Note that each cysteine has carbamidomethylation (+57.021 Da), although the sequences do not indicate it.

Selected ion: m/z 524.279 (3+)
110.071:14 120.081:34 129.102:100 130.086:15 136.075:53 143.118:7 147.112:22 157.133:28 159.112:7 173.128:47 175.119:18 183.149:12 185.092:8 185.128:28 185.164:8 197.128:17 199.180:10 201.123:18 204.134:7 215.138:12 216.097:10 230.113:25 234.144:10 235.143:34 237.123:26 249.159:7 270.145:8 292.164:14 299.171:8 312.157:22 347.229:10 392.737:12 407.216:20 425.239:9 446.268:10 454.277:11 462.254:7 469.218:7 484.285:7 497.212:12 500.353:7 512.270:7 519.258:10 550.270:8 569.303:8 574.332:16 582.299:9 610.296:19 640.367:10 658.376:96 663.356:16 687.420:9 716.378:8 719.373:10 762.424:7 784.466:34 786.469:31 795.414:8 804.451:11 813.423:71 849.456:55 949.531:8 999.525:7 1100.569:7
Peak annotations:
y1: 147.112
y2: 204.134
y3++: 159.112
y4: 454.277
y5: 569.303
y6: 716.378
y7: 813.423
y7++: 407.216
y9: 999.525
y10: 1100.569
b2: 185.128
y1-H2O: 129.102
y1-NH3: 130.086
y7-H2O: 795.414
a2: 157.133
internal-AAS: 230.113
internal-PFDH: 497.212
internal-PFDHL: 610.296
immonium H: 110.071
immonium F: 120.081
First choice: LAASQTSVPFDHLGK [confident, 99%]
Mods: none
Calculated mass: 1569.8151 Da
Cleavages seen: 10 of 14
Precursor neutral mass: 1569.815 Da
Residues whose order the peaks leave open: L1-A2, A3-Q5, S7-V8

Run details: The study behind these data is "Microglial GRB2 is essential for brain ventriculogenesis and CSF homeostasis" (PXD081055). This sample is of Mus musculus origin. Recorded for this sample: material: whole brain; genotype: wild type (Grb2 fl/fl control). enzyme=trypsin. Precursors were fragmented using HCD; instrument: Q Exactive Plus.